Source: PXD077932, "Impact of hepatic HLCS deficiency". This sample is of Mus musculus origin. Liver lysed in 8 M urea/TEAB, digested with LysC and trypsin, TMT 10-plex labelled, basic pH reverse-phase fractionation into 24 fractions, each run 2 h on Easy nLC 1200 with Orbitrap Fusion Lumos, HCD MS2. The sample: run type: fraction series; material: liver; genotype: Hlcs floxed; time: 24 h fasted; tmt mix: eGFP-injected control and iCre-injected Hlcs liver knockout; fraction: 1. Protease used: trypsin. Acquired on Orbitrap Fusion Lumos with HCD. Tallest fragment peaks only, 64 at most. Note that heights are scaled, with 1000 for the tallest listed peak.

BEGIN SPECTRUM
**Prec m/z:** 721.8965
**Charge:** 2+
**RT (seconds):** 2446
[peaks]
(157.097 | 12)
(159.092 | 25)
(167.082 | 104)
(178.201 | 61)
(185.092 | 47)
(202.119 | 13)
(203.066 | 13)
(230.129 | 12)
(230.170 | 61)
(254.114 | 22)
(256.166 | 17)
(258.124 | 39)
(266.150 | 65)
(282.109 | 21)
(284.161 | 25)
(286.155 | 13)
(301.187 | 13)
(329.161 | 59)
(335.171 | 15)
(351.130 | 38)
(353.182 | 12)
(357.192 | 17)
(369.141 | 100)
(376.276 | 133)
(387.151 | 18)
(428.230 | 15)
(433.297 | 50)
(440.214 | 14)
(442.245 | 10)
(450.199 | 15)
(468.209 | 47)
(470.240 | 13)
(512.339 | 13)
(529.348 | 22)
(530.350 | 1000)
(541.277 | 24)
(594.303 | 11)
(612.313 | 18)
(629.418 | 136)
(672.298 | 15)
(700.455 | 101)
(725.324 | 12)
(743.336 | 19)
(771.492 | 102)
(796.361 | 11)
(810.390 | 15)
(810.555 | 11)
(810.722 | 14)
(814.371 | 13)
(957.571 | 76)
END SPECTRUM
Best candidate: DSPSVWAAVPGK[TMT6plex] (prob. 99%)
Calculated mass: 1441.7768 Da | Mass error: +1.1 ppm | Backbone bonds with an ion: 9 of 11 | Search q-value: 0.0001 | Protein match: Profilin-1 (Pfn1, P62962) | Location: 27-38 | Taxon: Mus musculus | Precursor neutral mass: 1441.778 Da | Stretches of unproven order: D1-S2, P3-S4
Labelled peaks:
mz,ion
530.350,y3
629.418,y4
376.276,y1
167.082,int(SP-H2O)
771.492,y6
700.455,y5
369.141,b4-H2O
957.571,y7
266.150,int(PSV-H2O)
230.170,intact tag
329.161,int(WAA)
433.297,y2
468.209,b5-H2O
185.092,int(SP)
258.124,int(WA)
284.161,int(PSV)
159.092,imm W
541.277,int(PSVWA)
282.109,b3-H2O
743.336,b7
612.313,int(PSVWAA)
387.151,b4
357.192,int(VWA)
428.230,int(VWAA)
672.298,b6
814.371,b8
203.066,b2
286.155,int(VW)
470.240,int(PSVW)
512.339,y3-H2O
230.129,int(WA-CO)
725.324,b7-H2O
157.097,int(SP-CO)
796.361,b8-H2O